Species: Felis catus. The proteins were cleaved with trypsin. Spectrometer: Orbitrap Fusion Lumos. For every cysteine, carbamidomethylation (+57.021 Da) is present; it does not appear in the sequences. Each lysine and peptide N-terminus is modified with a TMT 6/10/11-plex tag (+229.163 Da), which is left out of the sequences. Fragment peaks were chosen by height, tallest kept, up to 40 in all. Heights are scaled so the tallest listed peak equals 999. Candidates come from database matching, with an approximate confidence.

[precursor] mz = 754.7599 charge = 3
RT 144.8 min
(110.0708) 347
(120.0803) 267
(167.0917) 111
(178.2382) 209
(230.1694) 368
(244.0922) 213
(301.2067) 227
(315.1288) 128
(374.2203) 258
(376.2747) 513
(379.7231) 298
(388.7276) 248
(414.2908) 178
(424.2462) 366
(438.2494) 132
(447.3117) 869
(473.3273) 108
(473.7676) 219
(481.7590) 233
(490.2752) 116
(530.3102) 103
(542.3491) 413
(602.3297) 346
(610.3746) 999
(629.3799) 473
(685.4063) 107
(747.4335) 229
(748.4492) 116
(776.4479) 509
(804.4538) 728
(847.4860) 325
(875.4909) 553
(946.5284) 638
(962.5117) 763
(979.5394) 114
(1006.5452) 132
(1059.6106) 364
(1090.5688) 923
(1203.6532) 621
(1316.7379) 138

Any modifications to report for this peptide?
No, nothing to report.

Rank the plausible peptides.
ALQSFADQLIAAGHYAK
Estimated confidence: near certain, 99%

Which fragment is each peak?
376.2747 is y1 | 447.3117 is y2 | 610.3746 is y3 | 747.4335 is y4 | 374.2203 is y4²⁺ | 804.4538 is y5 | 875.4909 is y6 | 438.2494 is y6²⁺ | 946.5284 is y7 | 473.7676 is y7²⁺ | 1059.6106 is y8 | 530.3102 is y8²⁺ | 301.2067 is b1 | 414.2908 is b2 | 542.3491 is b3 | 629.3799 is b4 | 776.4479 is b5 | 847.4860 is b6 | 962.5117 is b7 | 1090.5688 is b8 | 1203.6532 is b9 | 1316.7379 is b10 | 748.4492 is a5 | 244.0922 is internal-DQ | 315.1288 is internal-ADQ | 110.0708 is imm H | 120.0803 is imm F | 230.1694 is whole tag

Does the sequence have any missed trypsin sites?
None were missed.

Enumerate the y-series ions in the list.
y1, y2, y3, y4, y5, y6, y7 and y8.

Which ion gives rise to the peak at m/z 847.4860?
m/z 847.4860, ion b6, the first 6 residues (ALQSFA), charge 1+.